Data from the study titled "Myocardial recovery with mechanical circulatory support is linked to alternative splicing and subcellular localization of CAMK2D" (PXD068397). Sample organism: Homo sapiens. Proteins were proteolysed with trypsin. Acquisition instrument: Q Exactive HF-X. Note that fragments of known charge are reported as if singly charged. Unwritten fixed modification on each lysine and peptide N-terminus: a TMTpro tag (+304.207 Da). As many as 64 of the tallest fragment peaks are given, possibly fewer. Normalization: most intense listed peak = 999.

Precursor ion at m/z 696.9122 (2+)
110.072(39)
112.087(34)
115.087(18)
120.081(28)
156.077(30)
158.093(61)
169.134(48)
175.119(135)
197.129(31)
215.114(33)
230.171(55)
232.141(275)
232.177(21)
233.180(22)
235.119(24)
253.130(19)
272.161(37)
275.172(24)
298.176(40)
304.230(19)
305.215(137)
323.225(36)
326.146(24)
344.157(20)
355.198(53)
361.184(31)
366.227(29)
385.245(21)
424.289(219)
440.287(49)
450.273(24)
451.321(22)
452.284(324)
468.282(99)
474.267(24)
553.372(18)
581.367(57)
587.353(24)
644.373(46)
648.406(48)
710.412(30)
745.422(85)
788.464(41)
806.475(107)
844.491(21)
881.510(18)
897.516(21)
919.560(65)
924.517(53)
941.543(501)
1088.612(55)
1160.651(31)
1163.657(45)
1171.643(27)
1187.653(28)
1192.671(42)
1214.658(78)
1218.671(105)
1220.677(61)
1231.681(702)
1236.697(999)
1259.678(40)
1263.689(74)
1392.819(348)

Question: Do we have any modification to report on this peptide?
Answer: Nope.

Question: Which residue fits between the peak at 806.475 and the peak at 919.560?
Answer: The gap is 113.085, which matches leucine or isoleucine (L/I), residue mass 113.084.

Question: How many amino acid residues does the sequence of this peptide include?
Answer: Number of residues: 10.

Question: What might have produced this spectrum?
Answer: FPVTGLIEGR 99%

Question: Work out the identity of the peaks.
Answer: imm R-NH3 (112.087) | imm F (120.081) | y1-NH3 (158.093) | y1 (175.119) | y2-NH3 (215.114) | y2 (232.141) | internal TGL (272.161) | internal PVT (298.176) | tag ion (305.215) | y3-NH3 (344.157) | internal PVTG (355.198) | y3 (361.184) | internal TGLI (385.245) | a1 (424.289) | b1 (452.284) | internal PVTGL (468.282) | y4 (474.267) | internal PVTGLI (581.367) | y5 (587.353) | y6 (644.373) | b3 (648.406) | y7 (745.422) | b5-H2O (788.464) | b5 (806.475) | y8 (844.491) | b6 (919.560) | y9-NH3 (924.517) | y9 (941.543) | prec (1392.819)

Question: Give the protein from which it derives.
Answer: Myomesin-1 (MYOM1, P52179), residues 569 to 578.

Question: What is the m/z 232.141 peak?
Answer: The m/z 232.141 peak is y2, meaning the last 2 residues (GR), charge 1+.

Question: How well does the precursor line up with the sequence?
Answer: Against the calculated m/z of 696.9121, the error is +0.1 ppm.